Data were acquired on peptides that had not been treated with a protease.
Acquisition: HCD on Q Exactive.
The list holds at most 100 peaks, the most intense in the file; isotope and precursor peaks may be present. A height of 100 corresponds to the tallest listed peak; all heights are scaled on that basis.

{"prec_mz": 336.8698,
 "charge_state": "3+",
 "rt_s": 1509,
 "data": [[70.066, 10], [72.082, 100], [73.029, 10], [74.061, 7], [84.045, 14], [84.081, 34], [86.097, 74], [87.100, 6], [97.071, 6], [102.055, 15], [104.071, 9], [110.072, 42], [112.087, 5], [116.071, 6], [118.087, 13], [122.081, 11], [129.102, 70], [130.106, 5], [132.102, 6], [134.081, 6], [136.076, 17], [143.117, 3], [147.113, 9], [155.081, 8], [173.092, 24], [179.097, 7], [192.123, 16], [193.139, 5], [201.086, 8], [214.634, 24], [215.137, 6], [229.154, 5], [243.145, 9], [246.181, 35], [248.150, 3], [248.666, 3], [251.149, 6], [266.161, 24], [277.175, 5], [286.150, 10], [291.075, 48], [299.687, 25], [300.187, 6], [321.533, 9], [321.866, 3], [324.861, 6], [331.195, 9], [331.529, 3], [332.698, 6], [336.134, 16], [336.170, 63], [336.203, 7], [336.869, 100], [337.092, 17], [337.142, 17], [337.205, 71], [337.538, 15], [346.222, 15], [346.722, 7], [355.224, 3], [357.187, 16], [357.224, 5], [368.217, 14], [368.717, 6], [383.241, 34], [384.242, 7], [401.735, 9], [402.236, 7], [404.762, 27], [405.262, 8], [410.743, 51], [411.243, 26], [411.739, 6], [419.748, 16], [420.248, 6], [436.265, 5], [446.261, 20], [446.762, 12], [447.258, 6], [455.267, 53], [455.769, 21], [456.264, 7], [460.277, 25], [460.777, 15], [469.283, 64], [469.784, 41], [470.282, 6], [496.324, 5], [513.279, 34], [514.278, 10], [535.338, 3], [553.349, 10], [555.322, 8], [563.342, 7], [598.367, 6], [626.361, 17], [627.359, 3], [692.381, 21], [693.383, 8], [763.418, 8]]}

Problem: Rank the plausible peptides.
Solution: AERVGLHKV 0.99

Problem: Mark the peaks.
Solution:
ion	m/z
y1+	118.087
y2+	246.181
y3+	383.241
y3++	192.123
y4+	496.324
y4++	248.666
y5+	553.349
y5++	277.175
y7++	404.762
y8++	469.283
b2+	201.086
b3+	357.187
b3++	179.097
b5+	513.279
b6+	626.361
b7+	763.418
b8++	446.261
y2-NH3+	229.154
y8-H2O++	460.277
a2+	173.092
a6+	598.367
precursor-NH3+++	331.195
precursor+++	336.869
int. LH	251.149
int. HK	266.161
int. ER	286.150
int. GLHK	436.265
Imm-V	72.082
Imm-E-H2O	84.045
Imm-K-NH3	84.081
Imm-L/I	86.097
Imm-E	102.055
Imm-H	110.072
Imm-R-NH3	112.087
Imm-L/I 13C	87.100
precursor-NH3+++ 13C	331.529
precursor+++ 13C	337.205
precursor+++ 13C2	337.538
y3+ 13C	384.242
y7++ 13C	405.262
b8++ 13C	446.762
y8-H2O++ 13C	460.777
y8++ 13C	469.784
y8++ 13C2	470.282
b5+ 13C	514.278
b6+ 13C	627.359